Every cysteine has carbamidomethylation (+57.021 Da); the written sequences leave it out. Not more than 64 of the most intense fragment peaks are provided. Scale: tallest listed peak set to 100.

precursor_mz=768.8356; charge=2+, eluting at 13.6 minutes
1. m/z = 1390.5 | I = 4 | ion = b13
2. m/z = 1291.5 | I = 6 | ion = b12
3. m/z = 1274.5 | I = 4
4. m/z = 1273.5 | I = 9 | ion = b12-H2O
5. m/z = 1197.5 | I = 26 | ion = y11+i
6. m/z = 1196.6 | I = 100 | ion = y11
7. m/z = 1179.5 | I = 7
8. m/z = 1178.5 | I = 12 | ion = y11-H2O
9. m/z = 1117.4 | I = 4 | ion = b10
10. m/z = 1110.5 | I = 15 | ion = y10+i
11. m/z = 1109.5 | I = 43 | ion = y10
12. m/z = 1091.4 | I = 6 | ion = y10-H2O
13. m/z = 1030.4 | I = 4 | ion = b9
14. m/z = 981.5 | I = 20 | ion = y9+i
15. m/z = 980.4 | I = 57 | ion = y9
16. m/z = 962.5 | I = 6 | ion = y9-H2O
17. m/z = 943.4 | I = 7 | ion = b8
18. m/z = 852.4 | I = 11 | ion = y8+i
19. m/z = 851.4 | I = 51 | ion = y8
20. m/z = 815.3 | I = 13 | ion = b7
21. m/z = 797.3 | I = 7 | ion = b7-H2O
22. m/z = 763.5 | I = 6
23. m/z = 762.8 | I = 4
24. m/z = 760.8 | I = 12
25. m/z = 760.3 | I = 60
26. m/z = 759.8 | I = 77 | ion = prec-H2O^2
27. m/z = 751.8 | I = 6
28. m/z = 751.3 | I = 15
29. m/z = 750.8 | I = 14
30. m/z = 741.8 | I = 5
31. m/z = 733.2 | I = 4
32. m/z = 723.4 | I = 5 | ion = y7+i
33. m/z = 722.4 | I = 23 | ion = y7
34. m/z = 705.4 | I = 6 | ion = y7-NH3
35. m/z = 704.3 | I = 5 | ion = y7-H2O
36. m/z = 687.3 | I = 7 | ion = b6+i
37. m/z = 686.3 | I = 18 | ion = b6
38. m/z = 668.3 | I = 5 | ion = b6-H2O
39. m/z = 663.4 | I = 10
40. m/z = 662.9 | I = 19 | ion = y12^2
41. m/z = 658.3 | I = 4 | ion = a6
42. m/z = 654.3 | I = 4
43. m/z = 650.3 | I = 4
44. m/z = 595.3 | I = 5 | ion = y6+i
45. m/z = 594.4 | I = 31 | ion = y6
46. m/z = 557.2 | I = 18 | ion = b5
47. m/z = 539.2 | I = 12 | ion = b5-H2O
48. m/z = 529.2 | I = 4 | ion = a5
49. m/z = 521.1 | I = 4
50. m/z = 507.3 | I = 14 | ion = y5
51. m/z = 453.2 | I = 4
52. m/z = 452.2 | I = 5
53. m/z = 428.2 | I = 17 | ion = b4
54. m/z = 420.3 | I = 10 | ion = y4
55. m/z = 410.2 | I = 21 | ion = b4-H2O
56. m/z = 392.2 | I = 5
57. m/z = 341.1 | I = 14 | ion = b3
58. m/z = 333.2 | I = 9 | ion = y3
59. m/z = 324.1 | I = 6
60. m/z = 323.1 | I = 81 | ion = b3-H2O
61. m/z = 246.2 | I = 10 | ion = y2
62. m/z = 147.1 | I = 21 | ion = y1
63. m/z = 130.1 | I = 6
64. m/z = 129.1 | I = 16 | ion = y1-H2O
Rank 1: N[Ammonia-loss]DKSEEEQSSSSVK
Confidence in the match: likely, 75%
Lower-ranked matches: none
Neutral mass: 1535.657 Da

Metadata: The sample comes from Homo sapiens. enzyme=trypsin. Acquisition: HCD on Orbitrap Fusion Lumos. MS2 resolution: low (0.5 m/z tolerance).